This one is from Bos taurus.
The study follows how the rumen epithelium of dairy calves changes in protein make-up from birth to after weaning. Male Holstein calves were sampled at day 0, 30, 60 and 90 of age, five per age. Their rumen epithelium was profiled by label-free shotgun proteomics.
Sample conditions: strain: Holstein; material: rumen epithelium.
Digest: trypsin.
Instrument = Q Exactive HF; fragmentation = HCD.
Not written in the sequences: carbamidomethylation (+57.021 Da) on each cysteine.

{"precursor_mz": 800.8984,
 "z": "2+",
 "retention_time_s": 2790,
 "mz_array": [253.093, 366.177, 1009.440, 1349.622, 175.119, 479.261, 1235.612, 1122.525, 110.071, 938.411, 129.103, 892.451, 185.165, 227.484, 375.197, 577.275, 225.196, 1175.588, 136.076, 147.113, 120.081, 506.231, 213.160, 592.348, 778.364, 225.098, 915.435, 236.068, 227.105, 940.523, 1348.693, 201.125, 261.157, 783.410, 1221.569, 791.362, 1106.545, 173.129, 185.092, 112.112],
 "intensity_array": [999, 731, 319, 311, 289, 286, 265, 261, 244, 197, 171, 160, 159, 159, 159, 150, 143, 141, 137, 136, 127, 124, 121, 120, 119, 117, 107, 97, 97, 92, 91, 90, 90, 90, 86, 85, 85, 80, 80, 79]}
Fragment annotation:
147.113,y_1 +K
261.157,y_3 +GG
375.197,y_4 +N
506.231,y_5 +M
577.275,y_6 +A
938.411,y_9 +TME
1009.440,y_10 +A
1122.525,y_11 +L
1235.612,y_12 +L
1348.693,y_13 +L
253.093,b_2 +DH
366.177,b_3 +L
479.261,b_4 +L
592.348,b_5 +L
129.103,y_1-H2O
225.098,a_2
110.071,H immonium
First choice: DHLLLATMEAMNGGK 0.99
PTMs: none
Calculated mass: 1599.7749 Da
Share of listed intensity explained: 60%
Cleavages seen: 10 of 14
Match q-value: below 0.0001
From protein: Aldehyde dehydrogenase 1A1 (ALDH1A1, P48644)
Position in protein: 99-113
Organism: Bos taurus
Residues whose order the peaks leave open: D1-H2, T7-E9